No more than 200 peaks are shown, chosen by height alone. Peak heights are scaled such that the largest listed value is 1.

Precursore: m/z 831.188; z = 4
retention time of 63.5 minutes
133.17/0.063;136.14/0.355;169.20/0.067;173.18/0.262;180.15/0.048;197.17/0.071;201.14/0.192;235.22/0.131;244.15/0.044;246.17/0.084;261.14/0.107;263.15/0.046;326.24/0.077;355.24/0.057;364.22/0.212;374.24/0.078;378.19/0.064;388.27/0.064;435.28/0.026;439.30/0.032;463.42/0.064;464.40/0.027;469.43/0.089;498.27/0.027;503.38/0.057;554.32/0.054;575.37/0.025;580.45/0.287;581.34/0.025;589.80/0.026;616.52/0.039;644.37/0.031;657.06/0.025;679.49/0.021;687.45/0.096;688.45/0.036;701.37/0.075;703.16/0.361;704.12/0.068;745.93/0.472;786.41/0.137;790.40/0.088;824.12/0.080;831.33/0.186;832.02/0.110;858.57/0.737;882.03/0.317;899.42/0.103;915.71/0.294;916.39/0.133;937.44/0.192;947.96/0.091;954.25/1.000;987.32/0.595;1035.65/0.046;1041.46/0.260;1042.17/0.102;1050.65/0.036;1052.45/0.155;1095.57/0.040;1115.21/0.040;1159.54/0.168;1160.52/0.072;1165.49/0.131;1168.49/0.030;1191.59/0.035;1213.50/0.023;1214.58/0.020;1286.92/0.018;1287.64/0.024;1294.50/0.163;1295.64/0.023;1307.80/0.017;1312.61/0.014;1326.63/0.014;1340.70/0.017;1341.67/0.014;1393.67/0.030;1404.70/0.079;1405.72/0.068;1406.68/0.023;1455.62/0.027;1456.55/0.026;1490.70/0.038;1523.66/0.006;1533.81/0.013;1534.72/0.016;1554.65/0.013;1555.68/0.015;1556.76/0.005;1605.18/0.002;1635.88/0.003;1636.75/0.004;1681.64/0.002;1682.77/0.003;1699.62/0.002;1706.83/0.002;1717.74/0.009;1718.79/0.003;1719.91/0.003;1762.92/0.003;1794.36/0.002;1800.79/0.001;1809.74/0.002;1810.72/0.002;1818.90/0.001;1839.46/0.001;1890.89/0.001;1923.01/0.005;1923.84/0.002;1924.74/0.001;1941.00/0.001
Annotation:
y2 +AR	246.17
y4 +KE	503.38
y5 +I	616.52
y6 +A	687.45
y8 +HL	937.44
y8++	469.43
y9 +I	1050.65
y10++ +Q	589.80
y12++ +PE	703.16
y14++ +IE	824.12
y22+++	858.57
y24+++ +TA	915.71
y25+++ +D	954.25
y26+++ +V	987.32
y27+++ +Y	1041.46
b2 +SL	201.14
b3 +Y	364.22
b4 +V	463.42
b6 +DT	679.49
b11	1191.59
y25-H2O+++	947.96
a2	173.18
a4	435.28
Imm-Y	136.14
b4 iso1	464.40
y6 iso1	688.45
Candidates, best first:
- SLYVDTAPMRGQIQDIEPEQIHLAIKEAR [98%]
Mods: none; Elemental formula: C145H237N41O46S; Monoisotopic mass: 3320.7187 Da; Intensity explained: 53%; Backbone bonds with an ion: 16 of 28; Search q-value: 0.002

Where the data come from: Proteins were proteolysed with trypsin. Spectra from Orbitrap Fusion, fragmentation method HCD. Expect fragment mass errors of up to 0.5 m/z.